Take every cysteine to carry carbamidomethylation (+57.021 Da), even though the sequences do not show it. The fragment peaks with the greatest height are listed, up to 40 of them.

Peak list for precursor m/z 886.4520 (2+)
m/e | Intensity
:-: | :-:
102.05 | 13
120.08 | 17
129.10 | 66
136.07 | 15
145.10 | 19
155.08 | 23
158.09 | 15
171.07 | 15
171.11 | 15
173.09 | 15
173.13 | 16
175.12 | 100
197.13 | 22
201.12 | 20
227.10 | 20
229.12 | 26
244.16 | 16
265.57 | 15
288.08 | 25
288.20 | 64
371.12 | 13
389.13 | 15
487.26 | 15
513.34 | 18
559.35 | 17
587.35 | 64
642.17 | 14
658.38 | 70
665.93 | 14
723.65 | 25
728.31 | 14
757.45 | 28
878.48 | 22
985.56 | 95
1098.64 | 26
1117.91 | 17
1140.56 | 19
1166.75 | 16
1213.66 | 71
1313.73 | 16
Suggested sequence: ATDGDVDLVEVAGLEIR [0.99]
Precursor error: -5.9 ppm
Intensity explained: 62%
Cleavages seen: 9 of 16
Protein: Lipoprotein oligopeptide binding protein (SCO1655, Q9RJ53)
Measured neutral mass: 1770.889 Da
Stretches of unproven order: A1-T2, D3-V6, V9-E10, G13-E15
Peak annotations: 102.05 (immonium E); 145.10 (a2); 155.08 (b2-H2O); 158.09 (y1-NH3); 171.11 (int. VA); 173.09 (b2); 175.12 (y1); 201.12 (int. DL-CO); 229.12 (int. DL); 288.08 (int. DGD); 288.20 (y2); 389.13 (int. TDGD); 587.35 (y5); 658.38 (y6); 757.45 (y7); 985.56 (y9); 1098.64 (y10); 1213.66 (y11)

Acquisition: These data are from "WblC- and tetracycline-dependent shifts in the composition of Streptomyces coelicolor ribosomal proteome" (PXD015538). The material is from Streptomyces coelicolor A3(2). For digestion, trypsin was used. The measurements used Q Exactive as the mass spectrometer and HCD for fragmentation.